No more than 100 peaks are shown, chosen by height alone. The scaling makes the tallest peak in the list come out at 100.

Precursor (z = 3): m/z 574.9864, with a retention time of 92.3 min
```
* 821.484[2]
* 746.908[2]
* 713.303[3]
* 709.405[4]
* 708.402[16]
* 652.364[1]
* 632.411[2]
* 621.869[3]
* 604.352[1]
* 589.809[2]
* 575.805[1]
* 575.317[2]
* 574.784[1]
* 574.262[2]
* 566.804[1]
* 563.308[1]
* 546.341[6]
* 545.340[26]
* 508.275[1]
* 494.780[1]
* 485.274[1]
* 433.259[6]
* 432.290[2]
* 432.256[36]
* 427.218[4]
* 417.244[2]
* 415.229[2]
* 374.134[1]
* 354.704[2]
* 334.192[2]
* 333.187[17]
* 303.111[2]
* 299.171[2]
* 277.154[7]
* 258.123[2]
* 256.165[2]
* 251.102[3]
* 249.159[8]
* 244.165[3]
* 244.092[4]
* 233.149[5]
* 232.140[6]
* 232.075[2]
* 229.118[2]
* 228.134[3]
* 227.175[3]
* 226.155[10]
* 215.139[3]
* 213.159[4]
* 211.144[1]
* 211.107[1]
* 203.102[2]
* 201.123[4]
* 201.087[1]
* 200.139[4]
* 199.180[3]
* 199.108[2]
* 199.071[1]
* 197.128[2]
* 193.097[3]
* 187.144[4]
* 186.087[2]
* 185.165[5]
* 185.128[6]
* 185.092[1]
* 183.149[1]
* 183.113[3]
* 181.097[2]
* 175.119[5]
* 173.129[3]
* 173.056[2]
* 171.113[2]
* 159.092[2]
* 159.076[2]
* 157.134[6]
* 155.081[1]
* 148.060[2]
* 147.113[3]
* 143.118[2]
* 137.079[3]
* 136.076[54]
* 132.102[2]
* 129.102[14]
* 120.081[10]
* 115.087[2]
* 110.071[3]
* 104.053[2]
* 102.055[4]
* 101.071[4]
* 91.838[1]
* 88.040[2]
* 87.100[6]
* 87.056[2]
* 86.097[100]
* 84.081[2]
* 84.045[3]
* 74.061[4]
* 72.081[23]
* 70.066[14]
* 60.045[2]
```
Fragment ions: 175.119 y1, 232.140 y2, 333.187 y3, 432.256 y4, 545.340 y5, 708.402 y6, 354.704 y6²⁺, 821.484 y7, 226.155 b2, 652.364 b6, 508.275 b9²⁺, 589.809 b10²⁺, 415.229 y4-NH3, 159.076 int. TG, 171.113 int. PT-CO, 173.129 int. SL-CO, 181.097 int. PT-H2O, 183.113 int. SL-H2O, 185.165 int. LV-CO, 187.144 int. TL-CO, 197.128 int. TL-H2O, 199.108 int. PT, 201.123 int. SL, 213.159 int. LV, 215.139 int. TL, 229.118 int. LD, 249.159 int. LY-CO, 251.102 int. YS, 277.154 int. LY, 427.218 int. PTLD, 60.045 immonium S, 70.066 immonium P, 72.081 immonium V, 74.061 immonium T, 84.081 immonium K-NH3, 86.097 immonium L/I, 88.040 immonium D, 136.076 immonium Y, 87.100 immonium L/I 13C, 137.079 immonium Y 13C, 334.192 y3 13C, 433.259 y4 13C, 546.341 y5 13C, 709.405 y6 13C
Proposed peptide: PKPTLDYSLYLVTGR [firm, 99%]
Intensity explained: 74% | Bonds covered: 9 of 14 | Source protein: Hydroxyethylthiazole kinase (CNAG_04230, J9VR92) | Taxon: Cryptococcus neoformans | Order taken from the database: P1-K2, P3-D6, Y7-S8

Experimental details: The sample is from Cryptococcus neoformans VNI. Recorded for this sample: strain: clinical isolate 2807 (VNI); material: cytoplasmic protein extract of yeast cells; medium: minimal medium. The peptides result from digestion with trypsin. Analysis was carried out on Q Exactive HF.